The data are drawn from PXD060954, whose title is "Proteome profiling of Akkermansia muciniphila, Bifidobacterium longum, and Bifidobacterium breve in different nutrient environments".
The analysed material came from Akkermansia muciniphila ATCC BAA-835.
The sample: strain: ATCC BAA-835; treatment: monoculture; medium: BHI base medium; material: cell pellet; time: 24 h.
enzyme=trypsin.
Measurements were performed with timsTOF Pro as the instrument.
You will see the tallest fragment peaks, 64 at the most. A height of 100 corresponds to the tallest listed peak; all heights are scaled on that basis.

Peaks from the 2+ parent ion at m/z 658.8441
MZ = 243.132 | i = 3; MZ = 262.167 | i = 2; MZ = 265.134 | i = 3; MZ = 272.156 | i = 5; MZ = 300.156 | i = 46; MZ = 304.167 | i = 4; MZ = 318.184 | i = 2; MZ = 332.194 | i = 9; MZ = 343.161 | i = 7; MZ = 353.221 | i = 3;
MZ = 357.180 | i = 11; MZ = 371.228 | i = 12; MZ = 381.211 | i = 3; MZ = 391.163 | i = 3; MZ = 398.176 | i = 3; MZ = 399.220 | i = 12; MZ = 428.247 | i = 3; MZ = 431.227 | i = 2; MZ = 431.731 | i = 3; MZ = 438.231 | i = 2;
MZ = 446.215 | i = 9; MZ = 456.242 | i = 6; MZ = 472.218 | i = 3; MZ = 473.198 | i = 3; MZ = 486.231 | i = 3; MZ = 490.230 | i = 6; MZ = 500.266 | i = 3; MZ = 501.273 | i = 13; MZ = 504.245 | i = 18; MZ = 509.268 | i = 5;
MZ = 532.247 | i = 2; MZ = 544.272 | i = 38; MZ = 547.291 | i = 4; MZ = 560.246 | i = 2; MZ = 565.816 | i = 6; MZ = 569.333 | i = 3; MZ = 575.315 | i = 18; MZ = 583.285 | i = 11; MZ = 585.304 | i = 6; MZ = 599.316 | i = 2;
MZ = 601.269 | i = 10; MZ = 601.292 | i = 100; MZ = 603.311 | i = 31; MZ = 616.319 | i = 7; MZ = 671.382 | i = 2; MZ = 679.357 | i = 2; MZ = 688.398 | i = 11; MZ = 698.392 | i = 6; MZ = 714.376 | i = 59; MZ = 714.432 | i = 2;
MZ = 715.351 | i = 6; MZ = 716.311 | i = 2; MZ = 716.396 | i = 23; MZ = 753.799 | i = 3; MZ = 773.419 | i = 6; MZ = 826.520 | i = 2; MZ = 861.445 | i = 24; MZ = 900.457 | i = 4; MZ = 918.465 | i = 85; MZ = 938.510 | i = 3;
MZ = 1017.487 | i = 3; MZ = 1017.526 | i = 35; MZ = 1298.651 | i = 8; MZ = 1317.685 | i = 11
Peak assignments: 332.194: y4; 544.272: y6; 601.292: y7; 714.376: y8; 861.445: y9; 431.227: y9^2; 918.465: y10; 1017.526: y11; 509.268: y11^2; 565.816: y12^2; 300.156: b3; 399.220: b4; 456.242: b5; 603.311: b6; 716.396: b7; 773.419: b8; 381.211: b4-18; 438.231: b5-18; 585.304: b6-18; 698.392: b7-18; 272.156: a3; 371.228: a4; 428.247: a5; 575.315: a6; 688.398: a7; 243.132: internal EI; 304.167: internal VGF
Candidate: GEIVGFLGPN[Deamidated]GAGK (95%)
Formula: C59H93N15O19 | Theoretical neutral mass: 1315.6772 Da | Mass error: -2.7 ppm | Share of listed intensity explained: 75% | Bond coverage: 8 of 13 | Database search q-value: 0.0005 | Protein match: ABC transporter related (Amuc_0003, B2UL61) | Residues: 27-40 | Species: Akkermansia muciniphila | Precursor neutral mass: 1315.674 Da | Residues the ladder does not order: G1-E2, P9-N10, G11-K14